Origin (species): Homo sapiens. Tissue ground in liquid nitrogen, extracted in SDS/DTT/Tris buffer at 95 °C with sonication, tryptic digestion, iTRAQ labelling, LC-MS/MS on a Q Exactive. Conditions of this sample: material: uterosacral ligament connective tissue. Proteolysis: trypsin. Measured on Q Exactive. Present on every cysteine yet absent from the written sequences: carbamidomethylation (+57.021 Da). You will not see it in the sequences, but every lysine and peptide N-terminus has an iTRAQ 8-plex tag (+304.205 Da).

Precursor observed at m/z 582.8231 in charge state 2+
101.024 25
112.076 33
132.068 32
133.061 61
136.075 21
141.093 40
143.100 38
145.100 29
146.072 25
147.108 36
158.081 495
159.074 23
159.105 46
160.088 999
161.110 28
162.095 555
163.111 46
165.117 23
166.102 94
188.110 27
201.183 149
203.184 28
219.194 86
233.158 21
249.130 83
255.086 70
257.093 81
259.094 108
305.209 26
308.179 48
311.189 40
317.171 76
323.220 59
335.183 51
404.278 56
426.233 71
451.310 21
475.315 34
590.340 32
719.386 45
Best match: VAN[Deamidated]EVTLN
Confidence: tentative
Close rivals: n/a
Measured neutral mass: 1163.632 Da
Annotated peaks: 133.061 (y(1)); 404.278 (b(1)); 719.386 (b(4)); 475.315 (b(2)); 590.340 (b(3)); 305.209 (whole tag)